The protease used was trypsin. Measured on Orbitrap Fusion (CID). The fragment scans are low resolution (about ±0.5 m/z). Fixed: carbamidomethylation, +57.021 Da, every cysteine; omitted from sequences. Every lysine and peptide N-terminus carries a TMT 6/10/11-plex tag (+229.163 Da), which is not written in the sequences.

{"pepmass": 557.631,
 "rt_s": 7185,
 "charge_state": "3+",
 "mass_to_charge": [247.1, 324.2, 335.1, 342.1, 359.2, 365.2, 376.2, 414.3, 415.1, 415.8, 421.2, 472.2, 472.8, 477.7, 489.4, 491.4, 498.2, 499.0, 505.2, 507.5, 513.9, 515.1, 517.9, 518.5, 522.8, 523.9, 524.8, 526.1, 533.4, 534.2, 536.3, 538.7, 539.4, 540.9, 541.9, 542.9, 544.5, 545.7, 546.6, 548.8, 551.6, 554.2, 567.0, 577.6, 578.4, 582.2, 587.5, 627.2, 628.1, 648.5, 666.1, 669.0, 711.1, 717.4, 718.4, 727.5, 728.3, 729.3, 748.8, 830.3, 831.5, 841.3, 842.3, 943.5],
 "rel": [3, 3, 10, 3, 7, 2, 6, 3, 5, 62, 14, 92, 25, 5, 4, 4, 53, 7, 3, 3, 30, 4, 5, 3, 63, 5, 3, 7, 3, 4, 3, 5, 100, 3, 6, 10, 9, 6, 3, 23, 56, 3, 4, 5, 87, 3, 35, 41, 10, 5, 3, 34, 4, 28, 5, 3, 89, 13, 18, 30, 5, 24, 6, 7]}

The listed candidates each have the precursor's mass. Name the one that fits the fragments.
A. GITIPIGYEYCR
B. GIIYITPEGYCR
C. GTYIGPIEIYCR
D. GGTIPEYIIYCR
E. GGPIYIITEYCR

(E)
Matches among the b and y ions: 4 for A, 3 for B, 3 for C, 2 for D and 11 for E.

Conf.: secure
Annotated peaks: y2 = 335.1; y3 = 498.2; y4 = 627.2; y5 = 728.3; y6 = 841.3; y6++ = 421.2; y7++ = 477.7; b5 = 717.4; b6 = 830.3; b6++ = 415.8; b7 = 943.5; b7++ = 472.2; b8++ = 522.8; b9++ = 587.5; b10++ = 669.0; b11++ = 748.8; b4-H2O = 536.3; b8-H2O++ = 513.9; b9-H2O++ = 578.4; precursor-H2O+++ = 551.6; y3 isotope = 499.0; y4 isotope = 628.1; b5 isotope = 718.4; y5 isotope = 729.3; b6 isotope = 831.5; y6 isotope = 842.3